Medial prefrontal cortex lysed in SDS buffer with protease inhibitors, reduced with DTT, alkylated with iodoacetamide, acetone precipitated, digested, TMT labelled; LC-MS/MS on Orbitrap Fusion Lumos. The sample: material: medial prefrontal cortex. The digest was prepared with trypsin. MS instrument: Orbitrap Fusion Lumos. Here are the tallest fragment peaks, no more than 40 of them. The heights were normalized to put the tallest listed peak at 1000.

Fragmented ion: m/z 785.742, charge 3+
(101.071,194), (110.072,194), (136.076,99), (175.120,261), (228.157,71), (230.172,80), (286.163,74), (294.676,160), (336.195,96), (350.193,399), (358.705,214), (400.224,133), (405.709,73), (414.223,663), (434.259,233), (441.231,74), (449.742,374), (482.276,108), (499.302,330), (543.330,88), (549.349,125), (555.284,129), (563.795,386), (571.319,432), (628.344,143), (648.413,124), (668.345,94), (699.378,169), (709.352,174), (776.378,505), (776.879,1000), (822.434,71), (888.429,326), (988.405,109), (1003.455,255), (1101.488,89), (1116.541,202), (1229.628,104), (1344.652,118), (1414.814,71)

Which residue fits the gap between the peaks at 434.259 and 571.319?
For a gap of 137.060, the match is histidine (H), with residue mass 137.059.

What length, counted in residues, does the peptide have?
Number of residues: 17.

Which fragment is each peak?
175.120 = y1 | 499.302 = y4 | 628.344 = y5 | 888.429 = y7 | 1003.455 = y8 | 1116.541 = y9 | 1229.628 = y10 | 1344.652 = y11 | 434.259 = b1 | 571.319 = b2 | 286.163 = b2^2 | 699.378 = b3 | 350.193 = b3^2 | 414.223 = b4^2 | 449.742 = b5^2 | 563.795 = b7^2 | 482.276 = y4-17 | 405.709 = b4-17^2 | 441.231 = b5-17^2 | 555.284 = b7-17^2 | 101.071 = imm. Q | 110.072 = imm. H

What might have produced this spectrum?
[TMTpro]-EHQQALDILDMEEPINR
Match probability: 99%

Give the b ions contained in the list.
b1, b2, b3, b4, b5 and b7.

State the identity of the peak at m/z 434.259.
That peak, m/z 434.259, is b1: the first residue (E), charge 1+.